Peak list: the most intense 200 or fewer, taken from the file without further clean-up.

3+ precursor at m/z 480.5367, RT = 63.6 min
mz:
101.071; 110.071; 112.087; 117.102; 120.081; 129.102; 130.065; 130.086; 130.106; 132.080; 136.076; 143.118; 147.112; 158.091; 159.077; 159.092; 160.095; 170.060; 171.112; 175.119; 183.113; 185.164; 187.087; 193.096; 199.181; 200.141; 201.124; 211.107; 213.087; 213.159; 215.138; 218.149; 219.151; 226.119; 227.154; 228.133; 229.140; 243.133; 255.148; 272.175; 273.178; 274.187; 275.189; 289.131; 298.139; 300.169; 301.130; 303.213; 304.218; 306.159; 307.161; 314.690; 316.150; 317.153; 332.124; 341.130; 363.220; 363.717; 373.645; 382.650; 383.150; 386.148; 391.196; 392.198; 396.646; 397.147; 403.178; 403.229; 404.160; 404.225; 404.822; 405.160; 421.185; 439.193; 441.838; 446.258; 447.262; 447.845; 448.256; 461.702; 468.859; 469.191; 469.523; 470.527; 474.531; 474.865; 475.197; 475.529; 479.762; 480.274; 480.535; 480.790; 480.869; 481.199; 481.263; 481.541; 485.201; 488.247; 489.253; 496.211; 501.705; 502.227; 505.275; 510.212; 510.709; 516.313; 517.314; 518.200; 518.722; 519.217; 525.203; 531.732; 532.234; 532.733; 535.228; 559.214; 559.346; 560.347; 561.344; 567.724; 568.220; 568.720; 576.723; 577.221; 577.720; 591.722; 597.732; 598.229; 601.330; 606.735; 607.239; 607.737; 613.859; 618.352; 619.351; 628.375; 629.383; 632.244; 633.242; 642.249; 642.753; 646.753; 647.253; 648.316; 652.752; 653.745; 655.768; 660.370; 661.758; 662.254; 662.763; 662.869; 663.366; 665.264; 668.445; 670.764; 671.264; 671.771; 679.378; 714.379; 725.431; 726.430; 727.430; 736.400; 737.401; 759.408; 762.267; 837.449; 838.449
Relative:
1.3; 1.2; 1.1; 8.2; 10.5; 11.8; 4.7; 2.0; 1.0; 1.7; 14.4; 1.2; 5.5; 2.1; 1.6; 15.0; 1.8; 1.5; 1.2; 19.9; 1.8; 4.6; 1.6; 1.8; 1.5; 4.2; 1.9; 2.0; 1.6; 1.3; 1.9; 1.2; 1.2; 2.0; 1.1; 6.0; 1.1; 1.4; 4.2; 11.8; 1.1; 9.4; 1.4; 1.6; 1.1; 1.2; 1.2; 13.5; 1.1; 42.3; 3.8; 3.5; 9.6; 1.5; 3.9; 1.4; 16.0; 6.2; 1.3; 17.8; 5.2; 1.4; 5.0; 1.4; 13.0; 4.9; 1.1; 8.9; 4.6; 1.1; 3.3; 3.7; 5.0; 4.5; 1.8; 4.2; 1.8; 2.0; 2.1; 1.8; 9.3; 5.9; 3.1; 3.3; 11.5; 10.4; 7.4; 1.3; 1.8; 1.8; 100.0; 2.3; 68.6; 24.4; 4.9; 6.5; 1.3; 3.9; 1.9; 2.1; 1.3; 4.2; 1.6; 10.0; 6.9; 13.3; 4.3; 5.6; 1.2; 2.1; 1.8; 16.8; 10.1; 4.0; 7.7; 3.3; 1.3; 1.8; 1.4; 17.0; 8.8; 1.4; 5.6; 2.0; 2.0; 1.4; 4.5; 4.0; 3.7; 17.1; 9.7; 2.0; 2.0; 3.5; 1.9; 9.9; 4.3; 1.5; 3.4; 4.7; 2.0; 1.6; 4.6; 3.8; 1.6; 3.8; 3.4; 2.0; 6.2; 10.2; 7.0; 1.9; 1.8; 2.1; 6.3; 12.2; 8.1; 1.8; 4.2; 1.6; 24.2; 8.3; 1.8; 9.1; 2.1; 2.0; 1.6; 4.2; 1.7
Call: VQYFSELNDMR and a calcium ion in place of two protons (+37.947 Da), position not fixed by the fragments
Confidence in the match: probable, 90%
Close rivals: none
Neutral mass: 1438.588 Da
Peak assignments: y(1) = 175.119; y(2) = 306.159; y(3) = 421.185; y(4) = 535.228; y(5) = 648.316; y(8)^2 = 525.203; y(9)^2 = 606.735; y(9)^3 = 404.822; y(10)^2 = 670.764; b(2) = 228.133; b(3) = 391.196; y(1)-NH3 = 158.091; y(2)-NH3 = 289.131; y(3)-H2O = 403.178; y(3)-NH3 = 404.160; y(4)-NH3 = 518.200; y(5)-NH3^2 = 316.150; y(9)-H2O^2 = 597.732; y(10)-H2O^2 = 661.758; y(10)-NH3^2 = 662.254; b(2)-NH3 = 211.107; a(2) = 200.141; parent-H2O^3 = 474.531; parent^3 = 480.535; QYF internal = 439.193; imm(Q) = 101.071; imm(R-NH3) = 112.087; imm(F) = 120.081; imm(Y) = 136.076; y(2) isotope = 307.161; b(3) isotope = 392.198; y(9)^3 isotope = 405.160; parent-H2O^3 isotope = 474.865; parent-H2O^3 2nd isotope = 475.197; parent-H2O^3 3rd isotope = 475.529; parent^3 isotope = 480.869; y(9)-H2O^2 isotope = 598.229; y(9)^2 isotope = 607.239; y(9)^2 2nd isotope = 607.737; y(10)^2 isotope = 671.264; y(10)^2 2nd isotope = 671.771

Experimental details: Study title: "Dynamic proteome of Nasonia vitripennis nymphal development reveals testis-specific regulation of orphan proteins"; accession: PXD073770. Species of origin: Nasonia vitripennis. Enzymatic digestion was performed using trypsin. Acquired on Q Exactive HF.